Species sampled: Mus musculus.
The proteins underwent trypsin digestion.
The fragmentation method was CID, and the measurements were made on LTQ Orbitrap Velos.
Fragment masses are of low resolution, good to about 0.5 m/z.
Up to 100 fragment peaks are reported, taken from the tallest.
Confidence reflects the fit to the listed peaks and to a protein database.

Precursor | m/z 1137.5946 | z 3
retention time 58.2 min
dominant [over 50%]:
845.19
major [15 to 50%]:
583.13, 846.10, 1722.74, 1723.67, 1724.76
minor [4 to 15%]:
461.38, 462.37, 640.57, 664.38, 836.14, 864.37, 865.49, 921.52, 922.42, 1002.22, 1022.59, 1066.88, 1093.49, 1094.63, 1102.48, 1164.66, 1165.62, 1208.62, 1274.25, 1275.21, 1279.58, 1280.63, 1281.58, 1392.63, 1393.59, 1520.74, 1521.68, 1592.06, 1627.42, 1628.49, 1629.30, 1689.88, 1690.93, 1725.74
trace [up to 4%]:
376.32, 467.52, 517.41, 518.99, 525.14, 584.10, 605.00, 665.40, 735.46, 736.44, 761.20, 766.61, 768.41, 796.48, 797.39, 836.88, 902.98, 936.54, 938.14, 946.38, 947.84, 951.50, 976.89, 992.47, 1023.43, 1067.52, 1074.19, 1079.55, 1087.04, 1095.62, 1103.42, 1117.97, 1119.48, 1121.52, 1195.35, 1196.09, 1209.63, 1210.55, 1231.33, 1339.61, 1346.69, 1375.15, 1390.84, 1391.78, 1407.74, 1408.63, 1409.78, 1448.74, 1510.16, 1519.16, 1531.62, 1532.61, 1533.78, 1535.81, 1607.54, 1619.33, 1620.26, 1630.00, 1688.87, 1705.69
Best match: (tmt)-GTEFAESADAALQSDPALQDAGDTSK(tmt)K(tmt)
Chance of being right: 99%
Formula: C137[13C]12H239N34[15N]3O53 | Calculated mass: 3409.7458 Da | Error: +4.8 ppm | Cleavages seen: 12 of 26 | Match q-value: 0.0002 | Protein's organism: Mus musculus
Ions assigned:
mz,ion
376.32,y1
921.52,y4
461.38,y4^2
1164.66,y7
583.13,y7^2
1407.74,y9
1688.87,y12
845.19,y12^2
1274.25,y21^2
664.38,b4
735.46,b5
864.37,b6
951.50,b7
1022.59,b8
1208.62,b10
1392.63,b12
1722.74,b15
1119.48,b9-H2O
1705.69,b15-NH3
836.14,y12-H2O^2 or a6
1279.58,y8 or b11
665.40,b4 13C
865.49,b6 13C
922.42,y4 13C
1023.43,b8 13C
1165.62,y7 13C
1209.63,b10 13C